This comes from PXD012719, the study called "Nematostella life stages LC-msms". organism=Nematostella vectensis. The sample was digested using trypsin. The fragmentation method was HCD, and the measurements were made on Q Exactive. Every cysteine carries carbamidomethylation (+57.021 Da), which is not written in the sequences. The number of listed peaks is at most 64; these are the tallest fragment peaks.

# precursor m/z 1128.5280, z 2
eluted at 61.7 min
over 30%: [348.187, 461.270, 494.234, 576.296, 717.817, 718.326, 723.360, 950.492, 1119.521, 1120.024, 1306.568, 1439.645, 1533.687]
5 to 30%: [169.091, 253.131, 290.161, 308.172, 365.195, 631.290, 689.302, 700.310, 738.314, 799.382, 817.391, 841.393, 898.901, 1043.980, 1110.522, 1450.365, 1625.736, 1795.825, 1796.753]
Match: GIHGEHSVSTGEDAGVFDISNK, high
PTMs: none; Calculated monoisotopic mass: 2255.0455 Da; Bond coverage: 13 of 21; Precursor neutral mass: 2255.041 Da
Peak assignments:
  348.187 y3 +SNK
  461.270 y4 +I
  576.296 y5 +D
  723.360 y6 +F
  950.492 y9 +AGV
  1439.645 y14
  308.172 b3 +GIH
  365.195 b4 +G
  494.234 b5 +E
  631.290 b6 +H
  718.326 b7 +S
  817.391 b8 +V
  1306.568 b13
  689.302 b14^2 +A
  717.817 b15^2 +G
  1533.687 b16 +V
  290.161 b3-H2O
  700.310 b7-H2O
  799.382 b8-H2O
  1119.521 prec-H2O^2
  1120.024 prec-NH3^2